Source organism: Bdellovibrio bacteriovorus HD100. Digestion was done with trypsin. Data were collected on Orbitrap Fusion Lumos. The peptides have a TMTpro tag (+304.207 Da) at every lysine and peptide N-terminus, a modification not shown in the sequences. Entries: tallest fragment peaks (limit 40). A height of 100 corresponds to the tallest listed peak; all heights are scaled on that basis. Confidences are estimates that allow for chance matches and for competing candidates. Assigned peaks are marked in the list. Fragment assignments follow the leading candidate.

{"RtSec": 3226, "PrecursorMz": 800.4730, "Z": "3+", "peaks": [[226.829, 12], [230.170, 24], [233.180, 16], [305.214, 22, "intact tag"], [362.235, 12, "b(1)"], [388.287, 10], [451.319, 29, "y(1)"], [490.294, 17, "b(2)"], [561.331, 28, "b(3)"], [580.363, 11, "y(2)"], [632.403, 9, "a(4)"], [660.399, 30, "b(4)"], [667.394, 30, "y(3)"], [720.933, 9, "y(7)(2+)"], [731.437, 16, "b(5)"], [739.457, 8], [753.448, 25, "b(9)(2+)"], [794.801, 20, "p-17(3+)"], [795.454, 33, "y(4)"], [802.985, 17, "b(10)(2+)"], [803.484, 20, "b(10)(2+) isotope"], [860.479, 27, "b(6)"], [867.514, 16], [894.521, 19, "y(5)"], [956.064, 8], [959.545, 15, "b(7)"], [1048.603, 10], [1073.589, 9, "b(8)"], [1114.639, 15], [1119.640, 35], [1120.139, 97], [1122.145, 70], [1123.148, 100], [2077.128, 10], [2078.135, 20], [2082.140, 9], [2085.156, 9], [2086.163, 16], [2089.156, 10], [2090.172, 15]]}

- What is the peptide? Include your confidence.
  GQAVAEVNKVQSEK
Posterior probability: 99%
Also possible: -